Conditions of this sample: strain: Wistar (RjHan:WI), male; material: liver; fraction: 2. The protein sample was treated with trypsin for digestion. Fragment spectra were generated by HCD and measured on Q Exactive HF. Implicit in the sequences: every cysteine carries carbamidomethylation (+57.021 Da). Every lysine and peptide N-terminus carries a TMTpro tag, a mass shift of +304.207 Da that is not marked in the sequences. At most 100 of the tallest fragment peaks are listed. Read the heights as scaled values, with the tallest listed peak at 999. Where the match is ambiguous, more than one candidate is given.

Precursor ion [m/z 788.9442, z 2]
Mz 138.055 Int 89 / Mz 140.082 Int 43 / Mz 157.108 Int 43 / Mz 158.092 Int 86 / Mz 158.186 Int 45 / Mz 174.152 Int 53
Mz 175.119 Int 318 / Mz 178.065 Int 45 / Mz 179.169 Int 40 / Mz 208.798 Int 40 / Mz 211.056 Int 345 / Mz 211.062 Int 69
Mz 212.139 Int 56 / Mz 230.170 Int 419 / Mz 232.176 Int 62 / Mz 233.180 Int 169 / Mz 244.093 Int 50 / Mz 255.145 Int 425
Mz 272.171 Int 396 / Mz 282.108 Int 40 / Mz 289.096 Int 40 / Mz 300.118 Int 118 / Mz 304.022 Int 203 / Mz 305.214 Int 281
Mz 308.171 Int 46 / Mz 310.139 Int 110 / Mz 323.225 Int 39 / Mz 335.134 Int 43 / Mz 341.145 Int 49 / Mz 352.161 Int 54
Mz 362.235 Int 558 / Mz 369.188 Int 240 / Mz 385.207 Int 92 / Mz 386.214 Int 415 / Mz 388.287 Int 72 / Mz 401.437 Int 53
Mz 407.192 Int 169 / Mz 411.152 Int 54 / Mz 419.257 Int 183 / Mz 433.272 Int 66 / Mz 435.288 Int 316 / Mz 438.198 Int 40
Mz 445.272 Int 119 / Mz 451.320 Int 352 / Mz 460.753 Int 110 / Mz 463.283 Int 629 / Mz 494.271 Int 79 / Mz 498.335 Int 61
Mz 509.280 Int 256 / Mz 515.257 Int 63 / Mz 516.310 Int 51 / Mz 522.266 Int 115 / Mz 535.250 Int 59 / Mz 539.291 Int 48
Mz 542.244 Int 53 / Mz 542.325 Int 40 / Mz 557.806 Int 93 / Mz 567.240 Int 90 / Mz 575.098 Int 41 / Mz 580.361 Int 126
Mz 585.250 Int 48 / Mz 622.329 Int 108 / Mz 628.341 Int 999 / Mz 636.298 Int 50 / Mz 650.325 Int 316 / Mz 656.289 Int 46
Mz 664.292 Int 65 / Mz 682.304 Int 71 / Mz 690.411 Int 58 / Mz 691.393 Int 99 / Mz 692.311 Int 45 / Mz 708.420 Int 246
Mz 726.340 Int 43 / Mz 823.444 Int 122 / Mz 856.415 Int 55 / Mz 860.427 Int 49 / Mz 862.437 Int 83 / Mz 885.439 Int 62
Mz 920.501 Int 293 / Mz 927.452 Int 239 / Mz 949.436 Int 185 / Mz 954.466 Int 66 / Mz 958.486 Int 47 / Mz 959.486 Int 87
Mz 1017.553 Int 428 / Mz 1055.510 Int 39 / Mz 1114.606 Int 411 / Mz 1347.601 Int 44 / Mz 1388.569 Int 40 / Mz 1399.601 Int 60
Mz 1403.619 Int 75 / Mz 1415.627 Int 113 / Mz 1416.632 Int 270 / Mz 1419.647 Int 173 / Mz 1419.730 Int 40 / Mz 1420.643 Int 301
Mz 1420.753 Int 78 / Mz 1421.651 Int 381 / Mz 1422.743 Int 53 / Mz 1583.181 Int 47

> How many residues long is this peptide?
Its length is 9 residues.

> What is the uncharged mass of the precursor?
1575.874 Da, i.e. (m/z − 1.00728) × 2.

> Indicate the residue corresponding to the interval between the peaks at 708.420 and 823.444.
They sit 115.024 apart, and that matches aspartate (D) (residue mass 115.027).

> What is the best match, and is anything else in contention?
GTPPPDQEK (99%)

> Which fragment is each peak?
tag ion at 305.21; int(PPD) at 310.14; int(PDQ) at 341.15; b(1)+ at 362.24; int(PPPD) at 407.19; a(2)+ at 435.29; int(PPDQ) at 438.20; b(2)-H2O+ at 445.27; y(1)+ at 451.32; y(5)++ at 460.75; b(2)+ at 463.28; y(6)++ at 509.28; int(PPPDQ) at 535.25; b(3)-H2O+ at 542.33; y(7)++ at 557.81; int(PPDQE) at 567.24; y(2)+ at 580.36; int(PPPDQE) at 664.29; y(3)-H2O+ at 690.41; y(3)-NH3+ at 691.39; y(3)+ at 708.42; y(4)+ at 823.44; y(5)+ at 920.50; y(6)+ at 1017.55; y(7)+ at 1114.61
Another precursor seems to contribute: GCQPSDIENPR [z=2] - y(1)+ at 175.12; y(2)+ at 272.17; y(3)+ at 386.21; y(4)+ at 515.26; b(2)+ at 522.27; y(5)+ at 628.34; b(3)+ at 650.33; y(8)+ at 927.45; b(6)+ at 949.44; y(9)+ at 1055.51